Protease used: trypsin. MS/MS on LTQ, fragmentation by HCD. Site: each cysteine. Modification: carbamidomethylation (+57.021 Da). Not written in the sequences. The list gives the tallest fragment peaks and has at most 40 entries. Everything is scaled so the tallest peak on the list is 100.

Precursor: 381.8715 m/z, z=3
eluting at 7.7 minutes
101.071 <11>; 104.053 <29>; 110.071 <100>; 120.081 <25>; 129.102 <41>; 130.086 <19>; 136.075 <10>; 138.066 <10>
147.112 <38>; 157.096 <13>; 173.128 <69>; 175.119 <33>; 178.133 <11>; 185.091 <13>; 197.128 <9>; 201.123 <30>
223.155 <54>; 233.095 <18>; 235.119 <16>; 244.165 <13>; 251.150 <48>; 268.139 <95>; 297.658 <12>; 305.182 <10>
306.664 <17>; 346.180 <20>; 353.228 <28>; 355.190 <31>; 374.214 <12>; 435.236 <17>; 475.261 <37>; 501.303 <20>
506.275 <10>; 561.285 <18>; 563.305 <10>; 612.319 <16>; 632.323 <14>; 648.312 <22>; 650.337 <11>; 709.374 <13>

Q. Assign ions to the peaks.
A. 175.119 [y1] | 374.214 [y3] | 475.261 [y4] | 612.319 [y5] | 306.664 [y5(2+)] | 709.374 [y6] | 355.190 [y6(2+)] | 251.150 [b2] | 435.236 [b4] | 297.658 [y5-18(2+)] | 223.155 [a2] | 157.096 [int PS-28] | 185.091 [int PS] | 235.119 [int PH] | 101.071 [immonium Q] | 110.071 [immonium H]

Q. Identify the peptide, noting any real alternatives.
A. HLPSPHTAQR
Posterior probability: 99%
Lower-ranked matches: none close

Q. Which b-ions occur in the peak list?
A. b2 and b4.

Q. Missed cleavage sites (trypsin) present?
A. Count: 0.